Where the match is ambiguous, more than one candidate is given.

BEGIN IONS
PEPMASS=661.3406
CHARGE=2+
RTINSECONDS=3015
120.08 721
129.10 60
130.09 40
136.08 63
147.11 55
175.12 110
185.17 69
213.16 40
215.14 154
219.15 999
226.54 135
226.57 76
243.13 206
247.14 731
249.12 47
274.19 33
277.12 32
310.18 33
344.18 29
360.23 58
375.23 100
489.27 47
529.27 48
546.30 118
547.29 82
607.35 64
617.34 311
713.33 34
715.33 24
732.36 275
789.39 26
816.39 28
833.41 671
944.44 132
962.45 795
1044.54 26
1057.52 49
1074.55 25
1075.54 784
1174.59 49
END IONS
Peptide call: FVIETN(+0.98)AGNTVR, 0.98
Modified residues: deamidation on N6
Chemical formula: C57H92N16O20
Precursor mass error: -0.6 ppm
Share of listed intensity explained: 88%
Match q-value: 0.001
Taxon: Fervidobacterium pennivorans
Measured neutral mass: 1320.667 Da
Stretches of unproven order: F1-V2
Peak assignments: y1 at 175.12; y2 at 274.19; y3 at 375.23; y5 at 546.30; y6 at 617.34; y7 at 732.36; y9 at 962.45; y10 at 1075.54; b2 at 247.14; b3 at 360.23; b4 at 489.27; b8 at 833.41; y5-17 at 529.27; y7-17 at 715.33; y9-18 at 944.44; y10-18 at 1057.52; a2 at 219.15; internal VI-28 at 185.17; internal VI at 213.16; internal IE-28 at 215.14; internal IE at 243.13; internal IET at 344.18; Imm-F at 120.08

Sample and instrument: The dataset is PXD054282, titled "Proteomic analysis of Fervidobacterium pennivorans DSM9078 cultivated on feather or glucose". The sample is from Fervidobacterium pennivorans DSM 9078. The sample: strain: DSM 9078; genome: CP003260. Cleaved with trypsin. The mass spectrometer used for acquisition was Orbitrap Exploris 480.